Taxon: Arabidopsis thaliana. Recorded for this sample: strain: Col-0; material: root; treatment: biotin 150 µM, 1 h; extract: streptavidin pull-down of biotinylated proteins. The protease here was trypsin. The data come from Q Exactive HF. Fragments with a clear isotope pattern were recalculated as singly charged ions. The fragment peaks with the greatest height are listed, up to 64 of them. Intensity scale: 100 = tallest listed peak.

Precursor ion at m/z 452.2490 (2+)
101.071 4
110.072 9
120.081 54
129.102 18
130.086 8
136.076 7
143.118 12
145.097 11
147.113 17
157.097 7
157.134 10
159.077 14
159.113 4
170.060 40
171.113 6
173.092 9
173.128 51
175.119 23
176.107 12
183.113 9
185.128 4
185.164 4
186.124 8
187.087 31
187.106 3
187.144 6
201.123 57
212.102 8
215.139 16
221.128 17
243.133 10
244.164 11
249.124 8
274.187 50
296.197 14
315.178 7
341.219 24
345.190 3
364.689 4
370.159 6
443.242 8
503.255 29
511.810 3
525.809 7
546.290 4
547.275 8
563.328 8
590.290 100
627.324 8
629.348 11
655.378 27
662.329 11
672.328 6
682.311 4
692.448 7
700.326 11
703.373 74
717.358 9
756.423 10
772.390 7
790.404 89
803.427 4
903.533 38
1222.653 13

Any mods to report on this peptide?
No, none to report.

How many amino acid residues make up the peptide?
Length: 9 residues.

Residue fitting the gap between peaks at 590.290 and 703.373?
The peaks are 113.083 apart, matching leucine or isoleucine (L/I) with residue mass 113.084.

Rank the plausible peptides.
ISLSGGDVR 99%

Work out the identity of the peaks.
a2	173.128
y1	175.119
b2-18	183.113
b2	201.123
y2	274.187
b3-18	296.197
p-18^2	443.242
y5	503.255
y6	590.290
y7	703.373
y8-18	772.390
y8	790.404

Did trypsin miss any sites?
None.

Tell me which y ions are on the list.
y1, y2, y5, y6, y7 and y8.

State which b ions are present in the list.
b2.